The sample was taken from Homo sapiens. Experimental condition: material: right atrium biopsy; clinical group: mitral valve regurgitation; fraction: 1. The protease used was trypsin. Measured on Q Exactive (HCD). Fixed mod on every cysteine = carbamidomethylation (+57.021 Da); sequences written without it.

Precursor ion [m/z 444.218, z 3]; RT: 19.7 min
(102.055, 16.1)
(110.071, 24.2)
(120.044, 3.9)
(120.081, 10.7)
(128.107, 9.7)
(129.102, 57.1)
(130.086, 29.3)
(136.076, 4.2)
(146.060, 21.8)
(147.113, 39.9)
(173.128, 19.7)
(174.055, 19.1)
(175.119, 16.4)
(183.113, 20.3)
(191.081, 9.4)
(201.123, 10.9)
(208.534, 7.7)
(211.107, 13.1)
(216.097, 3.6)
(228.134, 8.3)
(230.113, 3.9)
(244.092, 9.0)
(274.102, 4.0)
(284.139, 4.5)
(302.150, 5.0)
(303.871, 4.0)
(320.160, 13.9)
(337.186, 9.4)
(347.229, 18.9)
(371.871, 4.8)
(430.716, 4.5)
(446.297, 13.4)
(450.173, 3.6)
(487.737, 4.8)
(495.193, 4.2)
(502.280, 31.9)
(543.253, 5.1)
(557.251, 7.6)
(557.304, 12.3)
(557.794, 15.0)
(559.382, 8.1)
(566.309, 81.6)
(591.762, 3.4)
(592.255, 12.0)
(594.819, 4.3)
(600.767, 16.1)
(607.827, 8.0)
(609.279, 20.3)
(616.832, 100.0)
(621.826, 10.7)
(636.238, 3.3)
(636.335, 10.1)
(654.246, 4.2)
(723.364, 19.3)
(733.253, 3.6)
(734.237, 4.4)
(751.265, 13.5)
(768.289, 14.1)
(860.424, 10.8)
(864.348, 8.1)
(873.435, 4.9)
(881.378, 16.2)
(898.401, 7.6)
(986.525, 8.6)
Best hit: LNENHSGELW(kyn)K
Est. probability: 90%
Alternatives: -
Theoretical neutral mass: 1329.6313 Da; Cleavages seen: 9 of 10; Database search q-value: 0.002; Protein match: Scaffold protein ILK (ILK, Q13418); Residues: 199-209; Observed mass: 1329.632 Da; Residues the ladder does not order: G7-E8
Assigned peaks:
(102.055, 16.1) Imm-E
(110.071, 24.2) Imm-H
(120.044, 3.9) n/a
(120.081, 10.7) n/a
(128.107, 9.7) n/a
(129.102, 57.1) y(1)-H2O
(130.086, 29.3) y(1)-NH3
(136.076, 4.2) n/a
(146.060, 21.8) n/a
(147.113, 39.9) y(1)
(173.128, 19.7) n/a
(174.055, 19.1) n/a
(175.119, 16.4) n/a
(183.113, 20.3) n/a
(191.081, 9.4) n/a
(201.123, 10.9) n/a
(208.534, 7.7) n/a
(211.107, 13.1) b(2)-NH3
(216.097, 3.6) n/a
(228.134, 8.3) b(2)
(230.113, 3.9) n/a
(244.092, 9.0) n/a
(274.102, 4.0) int(SGE)
(284.139, 4.5) n/a
(302.150, 5.0) n/a
(303.871, 4.0) n/a
(320.160, 13.9) y(2)-NH3
(337.186, 9.4) y(2)
(347.229, 18.9) n/a
(371.871, 4.8) n/a
(430.716, 4.5) y(7)(2+)
(446.297, 13.4) n/a
(450.173, 3.6) n/a
(487.737, 4.8) y(8)(2+)
(495.193, 4.2) int(NENH)
(502.280, 31.9) n/a
(543.253, 5.1) y(9)-H2O(2+)
(557.251, 7.6) n/a
(557.304, 12.3) n/a
(557.794, 15.0) n/a
(559.382, 8.1) n/a
(566.309, 81.6) n/a
(591.762, 3.4) n/a
(592.255, 12.0) n/a
(594.819, 4.3) n/a
(600.767, 16.1) y(10)-NH3(2+)
(607.827, 8.0) n/a
(609.279, 20.3) y(10)(2+)
(616.832, 100.0) n/a
(621.826, 10.7) n/a
(636.238, 3.3) n/a
(636.335, 10.1) y(5)
(654.246, 4.2) n/a
(723.364, 19.3) y(6)
(733.253, 3.6) n/a
(734.237, 4.4) n/a
(751.265, 13.5) n/a
(768.289, 14.1) n/a
(860.424, 10.8) y(7)
(864.348, 8.1) b(8)-NH3
(873.435, 4.9) n/a
(881.378, 16.2) b(8)
(898.401, 7.6) n/a
(986.525, 8.6) n/a